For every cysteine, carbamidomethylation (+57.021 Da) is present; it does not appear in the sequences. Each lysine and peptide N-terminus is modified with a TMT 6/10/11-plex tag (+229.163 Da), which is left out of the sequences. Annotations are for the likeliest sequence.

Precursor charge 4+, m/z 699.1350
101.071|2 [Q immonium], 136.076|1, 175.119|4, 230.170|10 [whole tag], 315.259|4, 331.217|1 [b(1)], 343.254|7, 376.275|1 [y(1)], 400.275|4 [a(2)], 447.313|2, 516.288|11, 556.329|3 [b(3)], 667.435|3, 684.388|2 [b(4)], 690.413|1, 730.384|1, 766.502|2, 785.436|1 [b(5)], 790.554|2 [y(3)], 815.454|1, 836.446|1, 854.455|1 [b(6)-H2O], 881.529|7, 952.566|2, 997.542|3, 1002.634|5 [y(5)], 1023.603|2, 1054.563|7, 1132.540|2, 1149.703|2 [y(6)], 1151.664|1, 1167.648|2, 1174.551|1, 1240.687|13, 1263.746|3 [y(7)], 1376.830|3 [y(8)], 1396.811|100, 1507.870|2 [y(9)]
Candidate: TPQQTSASQQMLNFPDKGK (probable, 90%)
Modified residues: only the fixed ones | Cleavages seen: 11 of 18 | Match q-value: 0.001 | Protein match: SWI/SNF complex subunit SMARCC2 (SMARCC2, Q8TAQ2) | Location: 548-566 | Measured neutral mass: 2792.511 Da | Order not fixed by the main ion series: P2-Q3, S6-Q10, P15-D16, K17-G18

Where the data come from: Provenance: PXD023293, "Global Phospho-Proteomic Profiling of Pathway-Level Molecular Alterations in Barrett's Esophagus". The sample under study is from Homo sapiens. Sample conditions: material: esophageal biopsy; multiplexed: Barrett's esophagus, paired adjacent normal and non-Barrett's control biopsies. enzyme=trypsin. Data acquired on Q Exactive HF-X. Fragment peaks have been charge-reduced to 1+ wherever their charge could be determined.